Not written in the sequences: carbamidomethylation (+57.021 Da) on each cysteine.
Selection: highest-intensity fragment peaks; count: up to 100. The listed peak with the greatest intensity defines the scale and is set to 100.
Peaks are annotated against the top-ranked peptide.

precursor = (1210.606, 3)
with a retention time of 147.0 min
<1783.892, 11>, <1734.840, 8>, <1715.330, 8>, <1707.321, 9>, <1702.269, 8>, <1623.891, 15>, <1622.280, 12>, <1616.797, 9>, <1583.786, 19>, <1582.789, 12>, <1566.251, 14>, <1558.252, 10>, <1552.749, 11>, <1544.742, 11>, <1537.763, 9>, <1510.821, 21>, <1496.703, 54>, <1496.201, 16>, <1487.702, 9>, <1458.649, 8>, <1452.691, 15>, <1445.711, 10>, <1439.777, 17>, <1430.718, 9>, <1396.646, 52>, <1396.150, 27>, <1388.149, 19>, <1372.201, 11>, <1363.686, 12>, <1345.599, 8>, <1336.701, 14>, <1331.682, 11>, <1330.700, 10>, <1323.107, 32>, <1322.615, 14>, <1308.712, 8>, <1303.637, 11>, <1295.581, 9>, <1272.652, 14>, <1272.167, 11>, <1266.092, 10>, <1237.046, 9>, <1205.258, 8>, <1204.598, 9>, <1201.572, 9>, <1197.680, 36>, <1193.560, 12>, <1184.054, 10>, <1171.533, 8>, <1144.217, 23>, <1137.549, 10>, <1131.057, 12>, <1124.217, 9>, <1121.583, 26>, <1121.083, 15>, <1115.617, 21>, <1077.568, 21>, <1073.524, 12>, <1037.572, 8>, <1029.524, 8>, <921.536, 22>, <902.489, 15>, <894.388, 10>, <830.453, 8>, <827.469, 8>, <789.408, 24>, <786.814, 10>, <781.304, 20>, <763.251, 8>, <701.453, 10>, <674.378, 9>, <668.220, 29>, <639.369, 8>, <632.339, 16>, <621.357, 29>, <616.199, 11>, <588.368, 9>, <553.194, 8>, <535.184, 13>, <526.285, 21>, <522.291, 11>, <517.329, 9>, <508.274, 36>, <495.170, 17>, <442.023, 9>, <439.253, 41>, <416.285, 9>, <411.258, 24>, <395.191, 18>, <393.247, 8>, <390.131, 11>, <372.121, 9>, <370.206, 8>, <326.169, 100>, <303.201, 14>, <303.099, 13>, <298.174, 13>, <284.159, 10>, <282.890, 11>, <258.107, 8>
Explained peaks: 303.20 [y3 +VGK], 416.29 [y4 +L], 517.33 [y5 +T], 588.37 [y6 +A], 701.45 [y7 +L], 921.54 [y9 +GY], 1115.62 [y11 +GH], 1330.70 [y13 +TN], 1582.79 [y15 +HD], 1322.62 [y24²⁺], 1396.15 [y25²⁺ +F], 1452.69 [y26²⁺ +I], 1496.20 [y27²⁺ +S], 1552.75 [y28²⁺ +L], 1715.33 [y31²⁺ +PDL], 298.17 [b3 +TVP], 526.29 [b5 +DL], 639.37 [b6 +L], 1487.70 [y27-NH3²⁺], 395.19 [b4-H2O], 508.27 [b5-H2O], 621.36 [b6-H2O], 1204.60 [precursor-H2O³⁺], 326.17 [int. PDL], 439.25 [int. PDLL], 1323.11 [y24²⁺ iso1], 1396.65 [y25²⁺ iso1], 1496.70 [y27²⁺ iso1], 1583.79 [y15 iso1]
Top hit: TVPDLLSIFNEQEMTETVHDTNGHGYLATLVGK (confidence 90%)
Elemental formula: C159H249N41O54S; Share of listed intensity explained: 42%; Bonds covered: 16 of 32; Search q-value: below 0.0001; Taxon: Sparus aurata; Order taken from the database: T1-V2, D4-L5, N10-V18, H19-D20, T21-N22, G23-H24, G25-Y26, V31-K33

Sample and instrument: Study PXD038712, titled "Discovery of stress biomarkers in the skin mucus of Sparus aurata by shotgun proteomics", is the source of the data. The sample was prepared from Sparus aurata. Sample conditions: material: skin mucus; treatment: repeated net-handling. The digest was prepared with trypsin. Data acquired on Q Exactive.